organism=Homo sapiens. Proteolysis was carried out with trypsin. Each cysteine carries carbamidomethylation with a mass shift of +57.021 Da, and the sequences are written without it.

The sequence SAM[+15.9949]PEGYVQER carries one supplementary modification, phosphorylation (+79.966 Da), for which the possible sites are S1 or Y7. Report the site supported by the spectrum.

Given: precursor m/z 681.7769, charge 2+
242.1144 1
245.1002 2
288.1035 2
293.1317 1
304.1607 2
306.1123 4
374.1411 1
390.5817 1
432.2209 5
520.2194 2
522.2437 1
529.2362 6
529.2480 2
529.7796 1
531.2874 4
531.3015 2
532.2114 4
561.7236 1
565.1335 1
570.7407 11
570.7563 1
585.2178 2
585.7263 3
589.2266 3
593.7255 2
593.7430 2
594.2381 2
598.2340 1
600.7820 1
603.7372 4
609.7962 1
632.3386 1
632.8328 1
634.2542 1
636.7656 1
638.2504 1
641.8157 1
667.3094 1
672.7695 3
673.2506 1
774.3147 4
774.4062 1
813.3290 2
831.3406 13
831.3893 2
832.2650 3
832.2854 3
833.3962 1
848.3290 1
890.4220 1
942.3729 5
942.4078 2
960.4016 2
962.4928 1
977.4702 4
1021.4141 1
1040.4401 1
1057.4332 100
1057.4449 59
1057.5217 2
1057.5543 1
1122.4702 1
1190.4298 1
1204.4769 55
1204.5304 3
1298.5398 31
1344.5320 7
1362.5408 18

Ion evidence (y6 at 831.3406, y8 at 1057.4332 and y9 at 1204.4769) fits Y7, not S1. Y7 bears the modification, and the peptide is SAM[+15.9949]PEGY[+79.9663]VQER.

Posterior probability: 99%
Peak assignments:
  242.11 b3-CH4SO
  288.10 b3-H2O
  304.16 y2
  306.11 b3
  374.14 internal M[+15.9949]PE
  432.22 y3
  520.22 y8-H2O^2
  531.29 y4
  532.21 b5
  589.23 b6
  593.73 y9-H2O^2
  638.25 y10^2
  672.77 precursor-H2O^2
  673.25 precursor-NH3^2
  774.31 y5
  813.33 y6-H2O
  831.34 y6
  832.27 b7
  942.37 y7-H2O
  1057.43 y8
  1204.48 y9
  1362.54 precursor